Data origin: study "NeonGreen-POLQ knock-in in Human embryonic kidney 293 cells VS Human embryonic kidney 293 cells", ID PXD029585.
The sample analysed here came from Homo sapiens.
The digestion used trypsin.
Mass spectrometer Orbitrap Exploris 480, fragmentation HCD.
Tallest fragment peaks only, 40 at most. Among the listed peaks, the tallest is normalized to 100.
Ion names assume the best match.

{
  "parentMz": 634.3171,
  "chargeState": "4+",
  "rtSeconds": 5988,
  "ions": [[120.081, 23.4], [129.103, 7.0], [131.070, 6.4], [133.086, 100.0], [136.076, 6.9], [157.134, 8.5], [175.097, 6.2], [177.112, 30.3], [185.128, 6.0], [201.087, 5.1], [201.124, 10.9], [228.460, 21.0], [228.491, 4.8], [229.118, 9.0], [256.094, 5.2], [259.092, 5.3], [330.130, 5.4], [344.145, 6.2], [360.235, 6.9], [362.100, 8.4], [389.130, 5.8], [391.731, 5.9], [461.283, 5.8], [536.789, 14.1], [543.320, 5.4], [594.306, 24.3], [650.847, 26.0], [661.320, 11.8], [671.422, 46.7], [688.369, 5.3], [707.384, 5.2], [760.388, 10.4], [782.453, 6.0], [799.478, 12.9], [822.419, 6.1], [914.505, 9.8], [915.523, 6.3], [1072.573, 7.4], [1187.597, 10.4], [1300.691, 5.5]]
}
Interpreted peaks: 360.235 is y(3) +GRK; 461.283 is y(4) +T; 671.422 is y(6) +PL; 799.478 is y(7) +Q; 914.505 is y(8) +D; 1072.573 is y(10) +SA; 536.789 is y(10)^2; 1187.597 is y(11) +D; 594.306 is y(11)^2; 1300.691 is y(12) +L; 650.847 is y(12)^2; 707.384 is y(13)^2 +I; 822.419 is y(15)^2 +DD; 185.128 is b(2) +LA; 661.320 is b(6); 760.388 is b(7) +V; 129.103 is y(1)-H2O; 782.453 is y(7)-NH3; 391.731 is y(7)-NH3^2; 157.134 is a(2); 201.087 is internal AE; 201.124 is internal EV-CO; 229.118 is internal EV; 259.092 is internal EE; 330.130 is internal AEE; 344.145 is internal DDI; 362.100 is internal MDD; 389.130 is internal DSAD; 120.081 is imm(F)
Peptide candidates:
1) LAFAEEVMDDILDSADQPLTGRK	0.99
Modified residues: none; Bonds covered: 13 of 22; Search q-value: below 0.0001; Protein match: DNA-directed RNA polymerase, mitochondrial (POLRMT, O00411); Position in protein: 861-883; Protein's organism: Homo sapiens; Precursor neutral mass: 2533.239 Da; Order not shown by the fragments: L1-A2, F3-E6, S14-A15, P18-L19, G21-K23